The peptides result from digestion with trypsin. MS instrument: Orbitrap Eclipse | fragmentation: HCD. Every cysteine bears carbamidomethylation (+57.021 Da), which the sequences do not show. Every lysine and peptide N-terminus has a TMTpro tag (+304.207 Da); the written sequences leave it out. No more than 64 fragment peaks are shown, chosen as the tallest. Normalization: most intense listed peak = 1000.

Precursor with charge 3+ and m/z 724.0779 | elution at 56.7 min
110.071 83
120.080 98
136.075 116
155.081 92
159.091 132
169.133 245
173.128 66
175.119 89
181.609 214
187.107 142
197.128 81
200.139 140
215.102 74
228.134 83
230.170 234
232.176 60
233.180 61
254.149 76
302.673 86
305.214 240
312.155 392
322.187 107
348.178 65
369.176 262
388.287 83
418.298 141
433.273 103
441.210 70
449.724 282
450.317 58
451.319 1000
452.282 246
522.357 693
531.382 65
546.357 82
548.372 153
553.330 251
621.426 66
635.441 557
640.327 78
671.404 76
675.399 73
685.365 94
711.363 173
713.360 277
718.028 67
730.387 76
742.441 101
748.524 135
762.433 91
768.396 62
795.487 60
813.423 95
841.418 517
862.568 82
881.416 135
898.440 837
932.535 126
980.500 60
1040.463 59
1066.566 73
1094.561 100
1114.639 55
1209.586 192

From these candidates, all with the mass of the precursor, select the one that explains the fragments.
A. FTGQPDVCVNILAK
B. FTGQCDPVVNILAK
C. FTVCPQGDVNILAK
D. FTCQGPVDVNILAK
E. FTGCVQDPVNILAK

Answer: D (FTCQGPVDVNILAK). Counting the matched b and y ions gives 8 for A, 9 for B, 9 for C, 12 for D and 8 for E.

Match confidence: confident
Fragment assignments: {"imm. F": 120.080, "internal GP": 155.081, "internal PV-28": 169.133, "internal VD-28": 187.107, "internal PV": 197.128, "internal NI-28": 200.139, "internal VD": 215.102, "internal NI": 228.134, "internal GPV": 254.149, "intact tag": 305.214, "internal PVD": 312.155, "internal GPVD": 369.176, "y1": 451.319, "b1": 452.282, "y2": 522.357, "b2": 553.330, "y3": 635.441, "a3": 685.365, "b3": 713.360, "y4": 748.524, "a4": 813.423, "b4": 841.418, "y5": 862.568, "b5-17": 881.416, "b5": 898.440, "a7": 1066.566, "b7": 1094.561, "b8": 1209.586}